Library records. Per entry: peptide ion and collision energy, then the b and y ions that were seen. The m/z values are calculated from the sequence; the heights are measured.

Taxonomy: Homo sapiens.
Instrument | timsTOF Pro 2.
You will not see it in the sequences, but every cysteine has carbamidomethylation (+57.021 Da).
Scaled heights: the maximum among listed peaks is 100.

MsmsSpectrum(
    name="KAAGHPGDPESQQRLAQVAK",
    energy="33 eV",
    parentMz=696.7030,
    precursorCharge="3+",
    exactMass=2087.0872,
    x=[218.150, 367.683, 465.257, 564.828, 619.331, 629.398, 677.875, 734.358, 735.389, 763.900, 785.499, 812.426, 822.416, 880.956, 909.466, 935.980, 960.453, 980.503],
    ab=[71, 76, 65, 92, 79, 67, 99, 70, 70, 44, 60, 100, 95, 70, 53, 42, 45, 65],
    assignment=["y2", "b8++", "b5", "y10++", "b7", "y6", "y12++", "b8", "y13++", "y14++", "y7", "y15++", "b16++", "y16++", "y17++", "b18++", "b10", "y19++"]
)

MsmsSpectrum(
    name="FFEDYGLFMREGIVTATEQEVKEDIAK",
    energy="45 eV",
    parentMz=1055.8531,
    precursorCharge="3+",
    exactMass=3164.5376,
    x=[295.144, 331.234, 424.187, 446.261, 539.214, 575.304, 594.809, 645.333, 702.277, 703.398, 746.832, 759.298, 780.909, 802.467, 803.374, 852.908, 903.432, 931.509, 1053.996, 1059.568, 1118.025, 1182.546, 1188.611, 1232.080, 1232.641, 1289.658, 1314.173, 1360.695, 1371.686, 1418.163, 1461.743, 1474.705, 1492.657, 1560.812, 1605.741],
    ab=[81, 84, 74, 68, 69, 63, 100, 69, 81, 52, 64, 88, 19, 40, 90, 78, 63, 23, 34, 22, 19, 51, 43, 63, 60, 16, 57, 25, 60, 69, 42, 37, 22, 37, 25],
    assignment=["b2", "y3", "b3", "y4", "b4", "y5", "y10++", "y11++", "b5", "y6", "b12++", "b6", "y14++", "y7", "b13++", "b14++", "b15++", "y8", "b18++", "y9", "b19++", "b20++", "y10", "b21++", "y22++", "y11", "y23++", "y12", "y24++", "b24++", "y13", "b25++", "b12", "y14", "b13"]
)

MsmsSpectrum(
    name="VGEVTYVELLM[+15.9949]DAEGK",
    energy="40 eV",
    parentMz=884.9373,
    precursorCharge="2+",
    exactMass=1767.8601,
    x=[204.134, 286.140, 333.177, 385.208, 404.214, 486.256, 519.241, 649.319, 666.276, 748.388, 779.360, 877.430, 892.444, 990.514, 1021.487, 1103.598, 1120.555, 1250.634, 1283.619, 1384.667, 1483.735],
    ab=[100, 61, 67, 33, 51, 53, 50, 73, 80, 40, 50, 57, 58, 21, 51, 33, 47, 39, 60, 59, 7],
    assignment=["y2", "b3", "y3", "b4", "y4", "b5", "y5", "b6", "y6", "b7", "y7", "b8", "y8", "b9", "y9", "b10", "y10", "b11", "y11", "y12", "y13"]
)

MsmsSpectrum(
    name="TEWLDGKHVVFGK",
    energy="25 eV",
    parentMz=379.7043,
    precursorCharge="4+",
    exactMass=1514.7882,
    x=[231.098, 343.703, 351.203, 417.177, 450.271, 493.775, 530.261, 549.340, 550.317, 583.304, 686.398, 814.493, 830.404, 871.515, 986.542, 1099.626],
    ab=[45, 99, 100, 43, 34, 48, 35, 47, 63, 30, 24, 28, 23, 33, 36, 31],
    assignment=["b2", "y6++", "y3", "b3", "y4", "y9++", "b4", "y5", "y10++", "b10++", "y6", "y7", "b7", "y8", "y9", "y10"]
)

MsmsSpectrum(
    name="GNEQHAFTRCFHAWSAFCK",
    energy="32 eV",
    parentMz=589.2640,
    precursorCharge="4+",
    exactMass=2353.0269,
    x=[307.143, 435.202, 454.212, 503.732, 525.249, 601.262, 612.281, 637.269, 674.796, 735.332, 743.326, 778.844, 784.337, 798.360, 859.390, 869.397, 885.385, 894.909, 915.400, 950.918, 1006.456, 1024.453, 1091.989],
    ab=[86, 53, 40, 49, 49, 48, 100, 58, 67, 37, 57, 44, 44, 39, 42, 30, 25, 46, 37, 35, 24, 33, 36],
    assignment=["y2", "y7++", "y3", "y8++", "y4", "b10++", "y5", "b6", "b11++", "y11++", "b12++", "b13++", "b7", "y6", "y13++", "y7", "b8", "y14++", "b15++", "b16++", "y8", "b17++", "y17++"]
)

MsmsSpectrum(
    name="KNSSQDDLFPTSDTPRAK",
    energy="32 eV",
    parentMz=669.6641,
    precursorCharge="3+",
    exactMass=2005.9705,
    x=[388.164, 486.759, 560.293, 687.378, 774.410, 775.322, 839.408, 888.406, 939.945, 972.511, 1035.474],
    ab=[74, 100, 42, 13, 30, 32, 26, 30, 23, 65, 25],
    assignment=["b7++", "y9++", "y10++", "y6", "y7", "b7", "y15++", "b8", "y17++", "y9", "b9"]
)

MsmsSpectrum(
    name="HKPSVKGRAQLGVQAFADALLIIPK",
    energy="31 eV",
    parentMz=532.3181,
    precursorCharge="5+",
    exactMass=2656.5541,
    x=[244.166, 266.161, 357.250, 470.334, 583.418, 630.370, 677.409, 679.904, 696.502, 743.934, 779.452, 852.986, 882.566, 888.505, 946.018, 953.603, 1038.079],
    ab=[57, 100, 74, 37, 73, 90, 49, 67, 99, 45, 82, 61, 26, 74, 65, 53, 46],
    assignment=["y2", "b2", "y3", "y4", "y5", "b12++", "b6", "b13++", "y6", "b14++", "b15++", "b16++", "y8", "b17++", "b18++", "y9", "b20++"]
)

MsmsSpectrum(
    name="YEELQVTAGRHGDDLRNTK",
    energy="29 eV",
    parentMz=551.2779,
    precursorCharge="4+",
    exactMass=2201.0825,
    x=[293.113, 316.198, 362.203, 373.711, 422.156, 431.225, 535.240, 606.316, 631.389, 634.826, 642.820, 663.298, 670.345, 720.869, 746.416, 762.367, 770.403, 786.358, 834.432, 918.464, 1055.523],
    ab=[100, 94, 39, 42, 33, 41, 56, 35, 23, 25, 42, 43, 73, 27, 34, 19, 69, 20, 48, 6, 26],
    assignment=["b2", "y5++", "y3", "y6++", "b3", "y7++", "b4", "y10++", "y5", "y11++", "b11++", "b5", "y12++", "y13++", "y6", "b6", "y14++", "b14++", "y15++", "y8", "y9"]
)

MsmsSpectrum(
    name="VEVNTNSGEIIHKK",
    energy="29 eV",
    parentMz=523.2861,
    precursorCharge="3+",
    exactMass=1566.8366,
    x=[229.118, 275.208, 412.267, 442.230, 513.291, 525.351, 543.277, 563.814, 620.836, 638.435, 670.370, 711.373, 734.891, 767.477, 801.374, 824.499, 911.531, 1025.574, 1126.621, 1240.664],
    ab=[25, 41, 32, 32, 52, 52, 28, 100, 61, 16, 35, 46, 66, 10, 33, 38, 19, 28, 11, 3],
    assignment=["b2", "y2", "y3", "b4", "y9++", "y4", "b5", "y10++", "y11++", "y5", "y12++", "b13++", "y13++", "y6", "b8", "y7", "y8", "y9", "y10", "y11"]
)

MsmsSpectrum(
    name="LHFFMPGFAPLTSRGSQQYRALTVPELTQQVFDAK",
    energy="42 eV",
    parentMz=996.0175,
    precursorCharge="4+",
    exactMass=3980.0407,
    x=[218.150, 251.150, 333.177, 398.219, 545.287, 579.314, 676.328, 738.391, 773.380, 990.033, 1258.644],
    ab=[52, 100, 52, 52, 46, 41, 44, 4, 38, 53, 33],
    assignment=["y2", "b2", "y3", "b3", "b4", "y5", "b5", "y13++", "b6", "y17++", "b11"]
)

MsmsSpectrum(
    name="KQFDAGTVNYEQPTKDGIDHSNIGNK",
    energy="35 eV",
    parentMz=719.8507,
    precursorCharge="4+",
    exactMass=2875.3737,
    x=[261.156, 385.201, 404.229, 499.257, 519.256, 545.304, 590.293, 627.293, 632.336, 649.328, 748.362, 748.379, 769.395, 847.431, 876.929, 884.422, 961.474, 1015.482, 1054.500, 1054.528, 1065.016, 1124.537, 1237.083, 1253.580],
    ab=[64, 32, 59, 65, 66, 47, 6, 80, 62, 82, 32, 48, 23, 89, 100, 14, 68, 55, 34, 70, 56, 34, 61, 38],
    assignment=["y2", "y7++", "b3", "y9++", "b4", "y5", "b5", "b11++", "y6", "y12++", "b7", "y14++", "y7", "b8", "y16++", "y8", "b9", "y18++", "b19++", "y10", "y19++", "b10", "y23++", "b11"]
)